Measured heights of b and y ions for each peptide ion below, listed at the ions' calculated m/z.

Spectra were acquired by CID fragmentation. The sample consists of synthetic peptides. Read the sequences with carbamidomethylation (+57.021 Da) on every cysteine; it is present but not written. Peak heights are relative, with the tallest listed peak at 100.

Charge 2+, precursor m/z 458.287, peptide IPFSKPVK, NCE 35
147.113	2	y1
211.144	4	b2
246.181	2	y2
343.234	2	y3
353.218	9	y6(2+)
358.213	2	b3
401.745	100	y7(2+)
558.361	4	y5
573.340	1	b5
670.392	3	b6
705.429	17	y6
769.461	5	b7
802.482	8	y7

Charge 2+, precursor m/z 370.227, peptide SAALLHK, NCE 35
147.113	8	y1
159.076	36	b2
230.114	20	b3
284.172	8	y2
291.192	37	y5(2+)
326.711	18	y6(2+)
343.198	11	b4
397.256	25	y3
456.282	3	b5
510.340	29	y4
581.377	100	y5
593.341	14	b6
652.414	3	y6

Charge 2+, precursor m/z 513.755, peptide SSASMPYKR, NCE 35
175.119	9	y1
246.108	3	b3
282.169	4	y4(2+)
303.214	2	y2
333.140	6	b4
347.689	4	y5(2+)
391.205	12	y6(2+)
426.700	44	b8(2+)
464.181	4	b5
466.277	4	y3
470.239	20	y8(2+)
563.330	100	y4
694.370	22	y5
781.403	23	y6
852.440	10	y7

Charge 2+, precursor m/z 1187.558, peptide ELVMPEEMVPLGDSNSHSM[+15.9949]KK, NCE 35
422.243	1	y3
473.243	2	b4
509.275	2	y4
646.334	1	y5
658.817	5	y12(2+)
699.338	2	b6
733.366	3	y6
773.871	3	y14(2+)
828.381	7	b7
838.393	3	y15(2+)
847.409	2	y7
902.914	2	y16(2+)
934.441	17	y8
951.440	35	y17(2+)
959.421	11	b8
976.940	2	b18(2+)
1016.960	19	y18(2+)
1049.468	5	y9
1050.458	1	b19(2+)
1058.490	23	b9
1066.495	7	y19(2+)
1106.490	8	y10
1114.505	15	b20(2+)
1123.037	13	y20(2+)
1155.542	97	b10
1219.574	2	y11
1268.626	2	b11
1316.626	100	y12
1325.648	2	b12
1415.695	9	y13
1440.675	7	b13
1546.735	7	y14
1675.778	4	y15
1728.782	2	b16
1865.841	3	b17
1901.873	14	y17

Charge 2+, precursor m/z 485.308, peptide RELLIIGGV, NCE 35
175.108	15	y2
232.129	47	y3
286.151	2	b2
345.213	86	y4
369.747	5	b6(2+)
398.258	13	b7(2+)
399.235	4	b3
426.769	33	b8(2+)
458.297	17	y5
512.319	14	b4
571.381	2	y6
625.403	93	b5
738.487	100	b6
795.509	28	b7
852.530	24	b8